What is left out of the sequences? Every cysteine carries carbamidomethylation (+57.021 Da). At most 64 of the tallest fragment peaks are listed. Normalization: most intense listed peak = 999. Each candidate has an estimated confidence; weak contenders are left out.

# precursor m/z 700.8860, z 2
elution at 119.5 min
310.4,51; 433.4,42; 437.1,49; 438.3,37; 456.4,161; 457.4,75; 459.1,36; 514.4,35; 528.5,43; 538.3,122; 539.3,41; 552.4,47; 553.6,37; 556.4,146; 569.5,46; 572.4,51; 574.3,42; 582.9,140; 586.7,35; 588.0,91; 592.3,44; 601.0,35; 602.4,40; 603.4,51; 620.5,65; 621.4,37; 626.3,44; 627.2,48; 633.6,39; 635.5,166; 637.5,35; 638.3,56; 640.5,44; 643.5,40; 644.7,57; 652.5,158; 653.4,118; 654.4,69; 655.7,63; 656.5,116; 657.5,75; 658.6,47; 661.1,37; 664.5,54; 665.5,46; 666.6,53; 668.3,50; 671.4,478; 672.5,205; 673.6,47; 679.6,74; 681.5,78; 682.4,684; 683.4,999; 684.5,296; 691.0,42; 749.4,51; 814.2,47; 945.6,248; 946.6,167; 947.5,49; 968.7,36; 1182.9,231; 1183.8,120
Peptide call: LTLQPVDNSTISL
Match probability: 0.50
Neutral mass: 1399.757 Da
Ions assigned:
310.4,51 "b_3-18"; 433.4,42 "y_4"; 437.1,49 "unknown"; 438.3,37 "unknown"; 456.4,161 "b_4"; 457.4,75 "unknown"; 459.1,36 "unknown"; 514.4,35 "unknown"; 528.5,43 "unknown"; 538.3,122 "unknown"; 539.3,41 "unknown"; 552.4,47 "unknown"; 553.6,37 "unknown"; 556.4,146 "unknown"; 569.5,46 "unknown"; 572.4,51 "unknown"; 574.3,42 "unknown"; 582.9,140 "unknown"; 586.7,35 "unknown"; 588.0,91 "unknown"; 592.3,44 "unknown"; 601.0,35 "unknown"; 602.4,40 "unknown"; 603.4,51 "unknown"; 620.5,65 "unknown"; 621.4,37 "unknown"; 626.3,44 "unknown"; 627.2,48 "unknown"; 633.6,39 "unknown"; 635.5,166 "b_6-17"; 637.5,35 "unknown"; 638.3,56 "unknown"; 640.5,44 "unknown"; 643.5,40 "unknown"; 644.7,57 "unknown"; 652.5,158 "b_6"; 653.4,118 "unknown"; 654.4,69 "unknown"; 655.7,63 "unknown"; 656.5,116 "unknown"; 657.5,75 "unknown"; 658.6,47 "unknown"; 661.1,37 "unknown"; 664.5,54 "unknown"; 665.5,46 "unknown"; 666.6,53 "unknown"; 668.3,50 "unknown"; 671.4,478 "unknown"; 672.5,205 "unknown"; 673.6,47 "unknown"; 679.6,74 "unknown"; 681.5,78 "unknown"; 682.4,684 "unknown"; 683.4,999 "unknown"; 684.5,296 "unknown"; 691.0,42 "unknown"; 749.4,51 "unknown"; 814.2,47 "unknown"; 945.6,248 "y_9"; 946.6,167 "y_9 isotope"; 947.5,49 "unknown"; 968.7,36 "b_9"; 1182.9,231 "b_11"; 1183.8,120 "b_11 isotope"

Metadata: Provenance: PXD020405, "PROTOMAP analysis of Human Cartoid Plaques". Species: Homo sapiens. Conditions of this sample: material: carotid atherosclerotic plaque tissue; clinical group: carotid atherosclerosis; method: SDS-PAGE in-gel tryptic digest, label-free LC-MS/MS; fraction: gel band 18. The proteins underwent trypsin digestion. The method of fragmentation was CID. Fragment masses are of low resolution, good to about 0.5 m/z.